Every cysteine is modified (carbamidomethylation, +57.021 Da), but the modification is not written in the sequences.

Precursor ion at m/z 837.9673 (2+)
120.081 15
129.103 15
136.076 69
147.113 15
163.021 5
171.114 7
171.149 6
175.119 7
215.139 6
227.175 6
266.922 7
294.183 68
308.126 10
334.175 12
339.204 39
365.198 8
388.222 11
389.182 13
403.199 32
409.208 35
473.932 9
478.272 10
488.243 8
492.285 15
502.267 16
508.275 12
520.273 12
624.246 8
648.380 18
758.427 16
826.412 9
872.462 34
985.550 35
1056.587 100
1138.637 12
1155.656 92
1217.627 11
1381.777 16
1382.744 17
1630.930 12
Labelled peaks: 147.113 y1 +K, 294.183 y2 +F, 409.208 y3 +D, 508.275 y4 +V, 758.427 y6 +HI, 872.462 y7 +N, 985.550 y8 +I, 1056.587 y9 +A, 1155.656 y10 +V, 171.114 b2 +LG, 334.175 b3 +Y, 520.273 b5 +SV, 129.103 y1-H2O, 1138.637 y10-NH3, 403.199 b4-H2O, 502.267 b5-H2O, 492.285 a5, 308.126 internal GYS, 120.081 immonium F, 136.076 immonium Y
Assignment: LGYSVVAINHIVDFK
Match probability: 0.80
Other candidates: IGYSVVAINHIVDFK, 0.20

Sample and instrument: The sample is from Homo sapiens. Note that fragmentation was by HCD.